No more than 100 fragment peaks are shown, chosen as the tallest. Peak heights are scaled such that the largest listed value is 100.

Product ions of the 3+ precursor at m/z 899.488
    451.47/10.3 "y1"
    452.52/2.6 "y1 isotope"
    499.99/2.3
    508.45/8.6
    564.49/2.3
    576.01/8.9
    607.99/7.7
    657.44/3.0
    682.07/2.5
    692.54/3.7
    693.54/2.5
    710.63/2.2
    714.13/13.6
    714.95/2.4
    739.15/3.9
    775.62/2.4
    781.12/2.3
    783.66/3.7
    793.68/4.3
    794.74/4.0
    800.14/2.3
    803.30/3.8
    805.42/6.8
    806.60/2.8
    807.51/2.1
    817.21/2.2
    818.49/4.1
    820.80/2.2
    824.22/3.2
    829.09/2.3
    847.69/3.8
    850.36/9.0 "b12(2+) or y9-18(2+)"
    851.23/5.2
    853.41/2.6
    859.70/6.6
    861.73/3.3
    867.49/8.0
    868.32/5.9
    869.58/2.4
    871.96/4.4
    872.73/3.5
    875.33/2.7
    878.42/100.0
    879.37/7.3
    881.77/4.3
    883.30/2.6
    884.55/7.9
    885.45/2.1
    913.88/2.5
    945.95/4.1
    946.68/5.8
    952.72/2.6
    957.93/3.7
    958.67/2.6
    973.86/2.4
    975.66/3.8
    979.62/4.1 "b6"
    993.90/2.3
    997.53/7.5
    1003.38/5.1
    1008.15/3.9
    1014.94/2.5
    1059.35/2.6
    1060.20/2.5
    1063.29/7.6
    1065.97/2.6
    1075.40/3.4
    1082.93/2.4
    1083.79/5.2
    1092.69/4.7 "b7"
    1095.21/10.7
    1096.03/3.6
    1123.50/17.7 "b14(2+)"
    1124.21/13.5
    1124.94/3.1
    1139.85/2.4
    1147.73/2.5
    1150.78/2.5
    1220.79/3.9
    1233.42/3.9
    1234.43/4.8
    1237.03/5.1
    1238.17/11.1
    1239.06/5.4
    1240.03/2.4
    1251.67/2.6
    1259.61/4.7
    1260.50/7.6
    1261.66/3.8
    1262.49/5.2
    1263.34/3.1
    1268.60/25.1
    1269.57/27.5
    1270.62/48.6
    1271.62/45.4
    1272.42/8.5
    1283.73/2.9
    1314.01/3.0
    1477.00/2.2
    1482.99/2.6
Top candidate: [+304.2071]-NESGTWIQYGEEK[+304.2071]DK[+304.2071]
Conf.: very likely
PTMs: a TMTpro tag on the N-terminus, a TMTpro tag on K13 and a TMTpro tag on K15
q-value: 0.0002
Protein match: Zinc finger CCCH-type antiviral protein 1 (ZC3HAV1, Q7Z2W4)
Precursor neutral mass: 2695.442 Da
Order taken from the database: N1-W6, Q8-D14

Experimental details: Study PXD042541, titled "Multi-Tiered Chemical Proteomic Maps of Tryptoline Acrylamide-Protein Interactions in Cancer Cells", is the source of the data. Biological source: Homo sapiens. The study maps protein targets of stereochemically defined, alkyne-tagged tryptoline acrylamide electrophiles (stereoprobes) in human cancer cells. It combines protein-directed and cysteine-directed activity-based protein profiling of compound-treated cells. Each run appears to combine several compound treatments in one multiplexed sample. Experimental condition: strain: Ramos; material: cells. Protein digestion was performed with trypsin. Fragmentation method: CID. Fragment tolerance: 0.5 m/z.